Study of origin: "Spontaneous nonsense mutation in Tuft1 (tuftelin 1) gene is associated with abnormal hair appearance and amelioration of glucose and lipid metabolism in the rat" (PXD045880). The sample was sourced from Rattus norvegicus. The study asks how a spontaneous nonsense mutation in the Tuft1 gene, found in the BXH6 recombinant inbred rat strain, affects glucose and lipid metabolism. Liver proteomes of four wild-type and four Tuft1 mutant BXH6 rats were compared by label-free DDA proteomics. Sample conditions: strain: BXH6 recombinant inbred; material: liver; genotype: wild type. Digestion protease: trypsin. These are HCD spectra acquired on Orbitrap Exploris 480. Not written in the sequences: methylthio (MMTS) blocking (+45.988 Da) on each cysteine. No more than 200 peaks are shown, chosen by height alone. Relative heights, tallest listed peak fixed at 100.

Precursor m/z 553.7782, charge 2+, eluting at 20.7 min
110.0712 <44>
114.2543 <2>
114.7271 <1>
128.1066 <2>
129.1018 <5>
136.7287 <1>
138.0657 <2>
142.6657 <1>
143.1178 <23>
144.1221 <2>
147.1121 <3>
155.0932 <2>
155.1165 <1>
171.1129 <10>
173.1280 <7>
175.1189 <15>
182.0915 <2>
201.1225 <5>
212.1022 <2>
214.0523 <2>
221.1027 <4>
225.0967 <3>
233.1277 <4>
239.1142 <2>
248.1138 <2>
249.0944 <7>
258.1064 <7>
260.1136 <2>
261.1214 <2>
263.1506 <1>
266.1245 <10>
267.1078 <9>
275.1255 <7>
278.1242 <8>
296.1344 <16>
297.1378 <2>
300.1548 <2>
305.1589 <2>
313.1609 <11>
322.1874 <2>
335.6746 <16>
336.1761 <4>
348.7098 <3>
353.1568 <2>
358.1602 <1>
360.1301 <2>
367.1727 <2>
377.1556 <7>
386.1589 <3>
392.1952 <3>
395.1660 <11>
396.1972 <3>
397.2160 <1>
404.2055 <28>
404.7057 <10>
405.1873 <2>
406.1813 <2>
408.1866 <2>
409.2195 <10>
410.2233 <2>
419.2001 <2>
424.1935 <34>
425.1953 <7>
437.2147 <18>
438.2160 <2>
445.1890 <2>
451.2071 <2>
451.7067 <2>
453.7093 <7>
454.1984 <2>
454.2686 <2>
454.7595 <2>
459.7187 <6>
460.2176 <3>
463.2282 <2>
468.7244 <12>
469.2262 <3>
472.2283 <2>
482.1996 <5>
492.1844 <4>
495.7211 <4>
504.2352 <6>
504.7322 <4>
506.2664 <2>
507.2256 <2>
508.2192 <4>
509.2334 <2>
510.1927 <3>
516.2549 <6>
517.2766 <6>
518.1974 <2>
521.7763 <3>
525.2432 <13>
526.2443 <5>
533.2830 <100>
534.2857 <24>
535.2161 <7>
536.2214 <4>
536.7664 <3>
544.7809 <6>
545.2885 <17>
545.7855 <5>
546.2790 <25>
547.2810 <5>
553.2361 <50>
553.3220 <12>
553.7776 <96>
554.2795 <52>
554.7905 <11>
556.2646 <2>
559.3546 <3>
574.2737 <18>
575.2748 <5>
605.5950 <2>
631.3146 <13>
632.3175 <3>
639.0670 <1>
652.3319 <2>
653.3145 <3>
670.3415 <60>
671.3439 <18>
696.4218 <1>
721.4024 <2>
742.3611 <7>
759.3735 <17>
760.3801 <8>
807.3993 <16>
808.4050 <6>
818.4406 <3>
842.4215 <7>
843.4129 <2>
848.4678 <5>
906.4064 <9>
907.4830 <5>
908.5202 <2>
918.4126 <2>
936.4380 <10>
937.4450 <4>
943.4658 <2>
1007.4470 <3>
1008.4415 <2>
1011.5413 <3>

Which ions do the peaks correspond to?
175.1189 -> y1 +R, 322.1874 -> y2 +F, 533.2830 -> y4 +PN, 670.3415 -> y5 +H, 335.6746 -> y5(2+), 807.3993 -> y6 +H, 404.2055 -> y6(2+), 936.4380 -> y7 +E, 468.7244 -> y7(2+), 171.1129 -> b2 +GI, 300.1548 -> b3 +E, 437.2147 -> b4 +H, 574.2737 -> b5 +H, 305.1589 -> y2-NH3, 516.2549 -> y4-NH3, 459.7187 -> y7-H2O(2+), 419.2001 -> b4-H2O, 556.2646 -> b5-H2O, 653.3145 -> b6-H2O, 143.1178 -> a2, 409.2195 -> a4, 546.2790 -> a5, 553.7776 -> prec(2+), 212.1022 -> PN internal, 239.1142 -> EH-CO internal, 267.1078 -> EH internal, 275.1255 -> HH internal, 110.0712 -> Imm-H, 144.1221 -> a2 iso1, 336.1761 -> y5(2+) iso1, 404.7057 -> y6(2+) iso1, 410.2233 -> a4 iso1, 438.2160 -> b4 iso1, 460.2176 -> y7-H2O(2+) iso1, 469.2262 -> y7(2+) iso1, 534.2857 -> y4 iso1, 547.2810 -> a5 iso1, 554.2795 -> prec(2+) iso1, 575.2748 -> b5 iso1, 671.3439 -> y5 iso1, 808.4050 -> y6 iso1, 937.4450 -> y7 iso1

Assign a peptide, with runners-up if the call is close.
GIEHHPNFR
Estimated probability: 99%
Not ruled out: none